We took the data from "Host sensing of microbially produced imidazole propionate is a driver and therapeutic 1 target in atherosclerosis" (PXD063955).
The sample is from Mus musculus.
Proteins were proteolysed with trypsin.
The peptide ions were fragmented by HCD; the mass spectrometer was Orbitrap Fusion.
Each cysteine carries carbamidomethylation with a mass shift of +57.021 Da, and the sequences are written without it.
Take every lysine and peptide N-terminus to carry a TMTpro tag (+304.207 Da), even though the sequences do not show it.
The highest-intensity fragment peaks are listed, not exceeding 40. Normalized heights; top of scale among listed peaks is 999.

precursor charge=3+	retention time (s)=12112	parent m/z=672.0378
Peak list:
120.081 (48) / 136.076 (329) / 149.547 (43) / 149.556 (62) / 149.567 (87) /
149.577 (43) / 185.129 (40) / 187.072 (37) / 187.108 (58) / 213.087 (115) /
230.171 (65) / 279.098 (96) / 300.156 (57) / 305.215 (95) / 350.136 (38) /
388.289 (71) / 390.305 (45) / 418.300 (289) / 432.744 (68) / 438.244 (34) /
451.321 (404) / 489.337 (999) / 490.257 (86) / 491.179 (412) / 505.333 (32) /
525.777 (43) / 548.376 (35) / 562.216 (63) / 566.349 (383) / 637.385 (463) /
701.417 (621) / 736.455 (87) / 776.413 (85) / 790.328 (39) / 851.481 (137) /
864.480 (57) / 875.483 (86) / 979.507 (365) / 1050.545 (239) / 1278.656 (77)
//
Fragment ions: 136.076 is imm Y, 185.129 is internal-AL, 187.072 is internal-DA, 213.087 is internal-PD, 279.098 is internal-DY, 300.156 is internal-DAL, 305.215 is cleaved tag, 350.136 is internal-YDA, 390.305 is a1, 418.300 is b1, 451.321 is y1, 489.337 is b2, 491.179 is internal-PDYD, 562.216 is internal-PDYDA, 566.349 is y2, 637.385 is y3, 701.417 is b4, 736.455 is y4, 851.481 is y5, 864.480 is b5, 979.507 is b6, 1050.545 is b7, 1278.656 is b9
Suggested sequence: LAPDYDALDVAN[+0.9840]K (99%)
Molecular formula: C78[13C]14H146N16[15N]4O29; Mass error: +0.0 ppm; Explained intensity: 85%; Cleavages seen: 11 of 12; Organism: Mus musculus; Neutral mass: 2013.092 Da